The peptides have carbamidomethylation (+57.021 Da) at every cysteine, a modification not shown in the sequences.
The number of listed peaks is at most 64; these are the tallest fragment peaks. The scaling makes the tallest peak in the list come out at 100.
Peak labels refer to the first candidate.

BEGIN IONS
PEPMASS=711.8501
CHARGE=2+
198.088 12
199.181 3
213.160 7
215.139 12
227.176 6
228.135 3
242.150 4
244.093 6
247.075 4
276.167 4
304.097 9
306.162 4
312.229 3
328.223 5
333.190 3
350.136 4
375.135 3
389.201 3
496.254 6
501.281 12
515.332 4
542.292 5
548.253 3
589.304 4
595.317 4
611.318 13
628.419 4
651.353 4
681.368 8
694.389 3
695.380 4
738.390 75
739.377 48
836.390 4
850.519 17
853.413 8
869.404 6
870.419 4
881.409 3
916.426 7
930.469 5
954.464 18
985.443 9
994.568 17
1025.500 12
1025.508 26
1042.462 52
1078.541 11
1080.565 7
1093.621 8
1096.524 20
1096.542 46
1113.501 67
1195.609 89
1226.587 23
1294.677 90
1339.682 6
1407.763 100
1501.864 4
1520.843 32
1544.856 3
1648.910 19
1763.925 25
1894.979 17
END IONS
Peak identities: y5 651.353 | b9 869.404 | y9 1078.541
Possible sequences:
1. ESAGDVNVPYPFK (0.90)
Chemical formula: C65H95N15O21 | Cleavages seen: 3 of 12 | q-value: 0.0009 | Taxon: Enterobacter cloacae | Neutral mass: 1421.686 Da | Order not fixed by the main ion series: E1-G4, D5-V8, Y10-K13

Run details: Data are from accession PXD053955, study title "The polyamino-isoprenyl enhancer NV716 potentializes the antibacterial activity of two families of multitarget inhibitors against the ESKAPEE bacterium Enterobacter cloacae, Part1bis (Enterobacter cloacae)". This one is from Enterobacter cloacae. Sample conditions: strain: ATCC 23355; material: cell lysate; extract: streptavidin enrichment of click-labelled proteins. Proteolysis: trypsin. The peptides were measured on Q Exactive Plus. Fragment peaks have been charge-reduced to 1+ wherever their charge could be determined.